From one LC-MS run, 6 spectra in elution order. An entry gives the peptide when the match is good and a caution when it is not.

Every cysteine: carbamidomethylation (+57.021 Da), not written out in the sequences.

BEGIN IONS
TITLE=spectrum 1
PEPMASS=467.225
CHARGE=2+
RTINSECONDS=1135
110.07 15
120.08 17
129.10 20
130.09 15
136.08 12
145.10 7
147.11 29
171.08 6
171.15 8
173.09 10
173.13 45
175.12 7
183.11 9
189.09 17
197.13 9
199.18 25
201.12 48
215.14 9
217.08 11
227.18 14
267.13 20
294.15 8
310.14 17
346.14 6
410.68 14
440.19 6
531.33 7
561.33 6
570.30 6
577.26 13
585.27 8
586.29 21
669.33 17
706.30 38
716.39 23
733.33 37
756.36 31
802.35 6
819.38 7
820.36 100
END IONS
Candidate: LSM(ox)YLM(diox)K - good
Assignments: 147.11 = y1 | 310.14 = y2 | 586.29 = y4 | 733.33 = y5 | 820.36 = y6 | 410.68 = y6^2 | 201.12 = b2 | 129.10 = y1-H2O | 130.09 = y1-NH3 | 669.33 = y5-CH4SO | 756.36 = y6-CH4SO | 802.35 = y6-H2O | 183.11 = b2-H2O | 173.13 = a2 | 440.19 = internal-YLM(diox) | 136.08 = Y immonium

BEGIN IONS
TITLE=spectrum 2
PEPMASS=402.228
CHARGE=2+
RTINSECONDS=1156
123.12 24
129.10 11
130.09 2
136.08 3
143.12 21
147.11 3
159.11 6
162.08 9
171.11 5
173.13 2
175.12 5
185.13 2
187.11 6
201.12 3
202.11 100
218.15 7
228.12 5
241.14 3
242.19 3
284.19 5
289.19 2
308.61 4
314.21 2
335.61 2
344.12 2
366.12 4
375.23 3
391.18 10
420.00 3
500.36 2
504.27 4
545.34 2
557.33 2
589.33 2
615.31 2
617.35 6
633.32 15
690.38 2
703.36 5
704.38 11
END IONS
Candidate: VSLLEDK - firm
Assignments: 147.11 = y1 | 391.18 = y3 | 504.27 = y4 | 617.35 = y5 | 704.38 = y6 | 187.11 = b2 | 129.10 = y1-H2O | 130.09 = y1-NH3 | 159.11 = a2

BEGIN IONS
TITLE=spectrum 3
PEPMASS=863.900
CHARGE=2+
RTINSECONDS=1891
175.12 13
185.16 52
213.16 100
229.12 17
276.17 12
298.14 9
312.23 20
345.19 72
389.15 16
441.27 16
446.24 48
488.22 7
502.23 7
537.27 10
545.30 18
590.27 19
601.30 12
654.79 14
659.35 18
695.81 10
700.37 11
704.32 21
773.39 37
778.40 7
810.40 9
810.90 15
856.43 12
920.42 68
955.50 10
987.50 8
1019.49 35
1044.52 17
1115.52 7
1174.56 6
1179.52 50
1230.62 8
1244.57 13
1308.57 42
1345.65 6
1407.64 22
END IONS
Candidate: LVVECVM(diox)NNVTCTR - good
Assignments: 175.12 = y1 | 276.17 = y2 | 213.16 = b2 | 312.23 = b3 | 441.27 = b4 | 601.30 = b5 | 700.37 = b6 | 185.16 = a2 | 389.15 = internal-VEC | 488.22 = internal-VVEC

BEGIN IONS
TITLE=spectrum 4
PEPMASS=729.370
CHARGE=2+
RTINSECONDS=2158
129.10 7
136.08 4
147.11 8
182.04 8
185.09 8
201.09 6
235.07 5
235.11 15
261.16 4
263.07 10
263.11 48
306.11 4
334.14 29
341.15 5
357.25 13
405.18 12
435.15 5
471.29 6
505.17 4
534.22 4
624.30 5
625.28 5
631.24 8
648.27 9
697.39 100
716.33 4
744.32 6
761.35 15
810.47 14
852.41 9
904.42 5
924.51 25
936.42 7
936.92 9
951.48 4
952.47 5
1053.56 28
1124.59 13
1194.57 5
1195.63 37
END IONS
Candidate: VM(diox)AAENIPENPLK - good
Assignments: 147.11 = y1 | 357.25 = y3 | 471.29 = y4 | 697.39 = y6 | 810.47 = y7 | 924.51 = y8 | 1053.56 = y9 | 1124.59 = y10 | 1195.63 = y11 | 263.11 = b2 | 334.14 = b3 | 405.18 = b4 | 534.22 = b5 | 648.27 = b6 | 761.35 = b7 | 129.10 = y1-H2O | 631.24 = b6-NH3 | 744.32 = b7-NH3 | 235.11 = a2 | 201.09 = internal-AE | 235.07 = internal-M(diox)A | 306.11 = internal-M(diox)AA | 341.15 = internal-PEN | 435.15 = internal-M(diox)AAE

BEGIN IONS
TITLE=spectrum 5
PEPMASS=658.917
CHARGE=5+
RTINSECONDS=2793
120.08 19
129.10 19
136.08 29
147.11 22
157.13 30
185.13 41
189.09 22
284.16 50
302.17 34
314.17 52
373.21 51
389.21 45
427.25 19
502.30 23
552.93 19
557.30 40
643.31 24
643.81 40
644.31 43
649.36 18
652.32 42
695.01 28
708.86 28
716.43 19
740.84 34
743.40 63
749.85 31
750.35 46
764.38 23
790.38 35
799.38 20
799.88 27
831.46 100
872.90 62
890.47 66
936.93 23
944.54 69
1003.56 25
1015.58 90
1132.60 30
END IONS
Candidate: VYAHIYHQHFDSVM(ox)QLQEEAHLNTSFK as its M+2 isotope - tentative
Assignments: 147.11 = y1 | 652.32 = y11^2 | 708.86 = y12^2 | 749.85 = b12^2 | 799.38 = b13^2 | 872.90 = b14^2 | 936.93 = b15^2 | 129.10 = y1-H2O | 643.31 = y11-H2O^2 | 643.81 = y11-NH3^2 | 764.38 = y13-NH3^2 | 740.84 = b12-H2O^2 | 790.38 = b13-H2O^2 | 120.08 = F immonium | 136.08 = Y immonium | 644.31 = y11-NH3^2 iso1 | 750.35 = b12^2 iso1 | 799.88 = b13^2 iso1

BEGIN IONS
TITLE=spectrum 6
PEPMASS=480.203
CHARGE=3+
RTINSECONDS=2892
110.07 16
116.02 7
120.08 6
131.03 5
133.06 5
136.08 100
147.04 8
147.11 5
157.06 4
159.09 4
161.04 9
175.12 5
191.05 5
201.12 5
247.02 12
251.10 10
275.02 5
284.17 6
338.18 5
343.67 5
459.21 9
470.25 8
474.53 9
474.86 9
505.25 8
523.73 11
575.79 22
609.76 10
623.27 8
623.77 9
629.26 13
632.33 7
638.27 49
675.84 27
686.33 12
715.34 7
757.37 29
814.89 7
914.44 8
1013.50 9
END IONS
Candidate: YGGDEIPFSPYR plus a calcium ion in place of two protons (+37.947 Da), site not determined - speculative
Assignments: 175.12 = y1 | 338.18 = y2 | 523.73 = y8^2 | 609.76 = y10^2 | 638.27 = y11^2 | 629.26 = y11-H2O^2 | 474.53 = parent-NH3^3 | 120.08 = F immonium | 136.08 = Y immonium | 474.86 = parent-NH3^3 iso1

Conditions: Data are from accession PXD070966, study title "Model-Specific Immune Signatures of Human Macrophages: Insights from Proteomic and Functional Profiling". The sample was taken from Homo sapiens. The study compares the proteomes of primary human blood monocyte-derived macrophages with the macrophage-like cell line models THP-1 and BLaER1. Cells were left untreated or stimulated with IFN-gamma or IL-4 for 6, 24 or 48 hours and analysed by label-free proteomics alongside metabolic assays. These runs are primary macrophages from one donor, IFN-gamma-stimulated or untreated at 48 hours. Cells lysed in RIPA buffer with protease and phosphatase inhibitors; 25 µg protein digested with the iST kit (trypsin, 2 h) on a PreON robot; label-free LC-MS/MS on an Orbitrap Exploris 480. Experimental condition: material: PBMC-derived macrophages; treatment: IFN-gamma; dose: 10 ng/mL; time: 48 h; medium: RPMI-1640 with 5% human serum and M-CSF. Peptides were generated by digestion with trypsin. Instrument: Orbitrap Exploris 480; fragmentation: HCD.